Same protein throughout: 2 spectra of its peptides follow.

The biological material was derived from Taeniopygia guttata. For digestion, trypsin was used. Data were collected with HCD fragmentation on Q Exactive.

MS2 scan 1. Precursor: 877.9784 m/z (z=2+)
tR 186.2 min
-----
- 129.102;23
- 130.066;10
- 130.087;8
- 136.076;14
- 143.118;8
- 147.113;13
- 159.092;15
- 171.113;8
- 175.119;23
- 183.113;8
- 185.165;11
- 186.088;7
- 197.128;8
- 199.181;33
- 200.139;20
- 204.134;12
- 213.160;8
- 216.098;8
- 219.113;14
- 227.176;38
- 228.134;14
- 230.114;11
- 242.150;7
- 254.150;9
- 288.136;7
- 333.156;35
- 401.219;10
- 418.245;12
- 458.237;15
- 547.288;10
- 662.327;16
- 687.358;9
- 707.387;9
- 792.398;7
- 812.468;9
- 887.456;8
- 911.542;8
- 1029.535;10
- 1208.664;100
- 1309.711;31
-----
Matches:
- FANITPAEVAALVGPER, probability 99%
Marked peaks:
-----
- 129.102;23 [unassigned]
- 130.066;10 [unassigned]
- 130.087;8 [unassigned]
- 136.076;14 [unassigned]
- 143.118;8 [VA-28 internal]
- 147.113;13 [unassigned]
- 159.092;15 [unassigned]
- 171.113;8 [VA internal]
- 175.119;23 [y1]
- 183.113;8 [unassigned]
- 185.165;11 [LV-28 internal]
- 186.088;7 [AN internal]
- 197.128;8 [unassigned]
- 199.181;33 [unassigned]
- 200.139;20 [NI-28 internal]
- 204.134;12 [unassigned]
- 213.160;8 [LV internal]
- 216.098;8 [unassigned]
- 219.113;14 [b2]
- 227.176;38 [unassigned]
- 228.134;14 [NI internal]
- 230.114;11 [unassigned]
- 242.150;7 [VAA internal]
- 254.150;9 [VGP internal]
- 288.136;7 [unassigned]
- 333.156;35 [b3]
- 401.219;10 [y3]
- 418.245;12 [unassigned]
- 458.237;15 [y4]
- 547.288;10 [b5]
- 662.327;16 [unassigned]
- 687.358;9 [unassigned]
- 707.387;9 [unassigned]
- 792.398;7 [unassigned]
- 812.468;9 [y8]
- 887.456;8 [unassigned]
- 911.542;8 [unassigned]
- 1029.535;10 [unassigned]
- 1208.664;100 [y12]
- 1309.711;31 [y13]
-----

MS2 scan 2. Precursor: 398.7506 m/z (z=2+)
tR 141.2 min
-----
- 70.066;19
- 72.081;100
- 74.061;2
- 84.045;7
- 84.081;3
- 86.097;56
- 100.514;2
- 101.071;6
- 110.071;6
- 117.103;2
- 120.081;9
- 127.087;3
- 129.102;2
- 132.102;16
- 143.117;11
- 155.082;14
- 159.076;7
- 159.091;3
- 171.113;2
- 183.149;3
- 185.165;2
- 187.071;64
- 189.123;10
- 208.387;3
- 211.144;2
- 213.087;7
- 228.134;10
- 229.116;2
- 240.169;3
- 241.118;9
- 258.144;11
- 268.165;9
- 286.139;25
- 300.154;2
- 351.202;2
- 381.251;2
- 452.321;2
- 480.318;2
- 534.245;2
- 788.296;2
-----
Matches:
- GPLLVQGL, probability 99%
Marked peaks:
-----
- 70.066;19 [P immonium]
- 72.081;100 [V immonium]
- 74.061;2 [unassigned]
- 84.045;7 [Q-17 immonium]
- 84.081;3 [unassigned]
- 86.097;56 [L/I immonium]
- 100.514;2 [unassigned]
- 101.071;6 [Q immonium]
- 110.071;6 [unassigned]
- 117.103;2 [unassigned]
- 120.081;9 [unassigned]
- 127.087;3 [a2]
- 129.102;2 [unassigned]
- 132.102;16 [y1]
- 143.117;11 [unassigned]
- 155.082;14 [b2]
- 159.076;7 [unassigned]
- 159.091;3 [unassigned]
- 171.113;2 [y2-18]
- 183.149;3 [PL-28 internal]
- 185.165;2 [unassigned]
- 187.071;64 [unassigned]
- 189.123;10 [y2]
- 208.387;3 [unassigned]
- 211.144;2 [PL internal]
- 213.087;7 [unassigned]
- 228.134;10 [VQ internal]
- 229.116;2 [unassigned]
- 240.169;3 [a3]
- 241.118;9 [unassigned]
- 258.144;11 [unassigned]
- 268.165;9 [b3]
- 286.139;25 [unassigned]
- 300.154;2 [y3-17]
- 351.202;2 [unassigned]
- 381.251;2 [b4]
- 452.321;2 [a5]
- 480.318;2 [b5]
- 534.245;2 [unassigned]
- 788.296;2 [unassigned]
-----

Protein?
Profilin (PFN1, A0A674GL26).

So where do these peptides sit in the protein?
FANITPAEVAALVGPER (40-56), GPLLVQGL (57-64).

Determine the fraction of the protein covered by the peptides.
A total of 25 of 140 residues (18%).